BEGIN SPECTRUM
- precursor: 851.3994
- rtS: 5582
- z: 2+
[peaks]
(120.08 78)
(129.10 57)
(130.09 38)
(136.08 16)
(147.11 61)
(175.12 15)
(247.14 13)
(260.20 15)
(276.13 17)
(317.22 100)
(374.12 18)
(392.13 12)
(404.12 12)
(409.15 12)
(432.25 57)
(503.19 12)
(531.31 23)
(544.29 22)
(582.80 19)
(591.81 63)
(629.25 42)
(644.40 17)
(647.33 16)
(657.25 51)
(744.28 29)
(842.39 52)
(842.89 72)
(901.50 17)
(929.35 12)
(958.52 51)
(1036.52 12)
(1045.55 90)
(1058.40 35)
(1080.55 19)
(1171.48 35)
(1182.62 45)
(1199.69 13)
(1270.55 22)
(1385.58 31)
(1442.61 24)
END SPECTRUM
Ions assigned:
| m/z | ion |
|---|---|
| 120.08 | imm F |
| 129.10 | y1-H2O |
| 130.09 | y1-NH3 |
| 147.11 | y1 |
| 260.20 | y2 |
| 276.13 | int FQ |
| 317.22 | y3 |
| 374.12 | b3-H2O |
| 392.13 | b3 |
| 432.25 | y4 |
| 531.31 | y5 |
| 582.80 | y11-H2O²⁺ |
| 591.81 | y11²⁺ |
| 629.25 | a5 |
| 644.40 | y6 |
| 647.33 | y12-NH3²⁺ |
| 657.25 | b5 |
| 744.28 | b6 |
| 842.39 | precursor-H2O²⁺ |
| 842.89 | precursor-NH3²⁺ |
| 901.50 | y8 |
| 929.35 | b8 |
| 958.52 | y9 |
| 1045.55 | y10 |
| 1058.40 | b9 |
| 1171.48 | b10 |
| 1182.62 | y11 |
| 1270.55 | b11 |
| 1385.58 | b12 |
| 1442.61 | b13 |
Candidate: C[Pyro-carbamidomethyl]TFQHSGQELVDGLK
Match confidence: 0.70

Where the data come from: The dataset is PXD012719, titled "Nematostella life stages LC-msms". The sample was sourced from Nematostella vectensis. The peptides result from digestion with trypsin. Note that the data were acquired on Q Exactive with HCD fragmentation.